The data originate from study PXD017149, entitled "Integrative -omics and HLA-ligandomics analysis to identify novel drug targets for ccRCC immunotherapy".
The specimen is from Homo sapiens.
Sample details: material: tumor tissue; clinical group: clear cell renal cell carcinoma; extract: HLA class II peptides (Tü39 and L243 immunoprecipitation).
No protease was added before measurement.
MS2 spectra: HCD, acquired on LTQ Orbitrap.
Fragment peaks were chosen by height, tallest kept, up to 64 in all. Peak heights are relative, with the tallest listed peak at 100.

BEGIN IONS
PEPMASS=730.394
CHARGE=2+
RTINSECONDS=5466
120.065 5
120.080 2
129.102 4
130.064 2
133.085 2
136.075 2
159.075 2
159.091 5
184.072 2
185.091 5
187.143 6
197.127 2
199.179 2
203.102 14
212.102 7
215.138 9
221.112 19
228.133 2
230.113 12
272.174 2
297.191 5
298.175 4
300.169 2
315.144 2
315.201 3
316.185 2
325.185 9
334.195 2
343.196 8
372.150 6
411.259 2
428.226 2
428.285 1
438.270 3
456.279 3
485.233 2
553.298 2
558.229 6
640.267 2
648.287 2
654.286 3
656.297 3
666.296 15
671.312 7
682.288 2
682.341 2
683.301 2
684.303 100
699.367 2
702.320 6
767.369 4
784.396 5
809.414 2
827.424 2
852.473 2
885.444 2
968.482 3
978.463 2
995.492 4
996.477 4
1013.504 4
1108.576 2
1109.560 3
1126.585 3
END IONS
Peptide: GATLINEQWLLTT (very high, 99%)
PTMs: none | Molecular formula: C66H106N16O21 | Monoisotopic mass: 1458.7718 Da | Matched intensity: 39% | Cleavages seen: 9 of 12 | Measured neutral mass: 1458.773 Da | Order not shown by the fragments: G1-T3, N6-E7
Marked peaks: {"y1": 120.065, "immonium W": 159.091, "y2-H2O": 203.102, "b3-H2O": 212.102, "y2": 221.112, "b3": 230.113, "a4": 315.201, "y3-H2O": 316.185, "b4-H2O": 325.185, "y3": 334.195, "b4": 343.196, "internal NEQ": 372.150, "internal QWL": 428.226, "a5": 428.285, "b5-H2O": 438.270, "b5": 456.279, "internal INEQ": 485.233, "b6-NH3": 553.298, "internal NEQW": 558.229, "b7-NH3": 682.341, "b7": 699.367, "b8-H2O": 809.414, "b8": 827.424, "b9-H2O": 995.492, "b9-NH3": 996.477, "b9": 1013.504, "b10-H2O": 1108.576, "b10-NH3": 1109.560, "b10": 1126.585}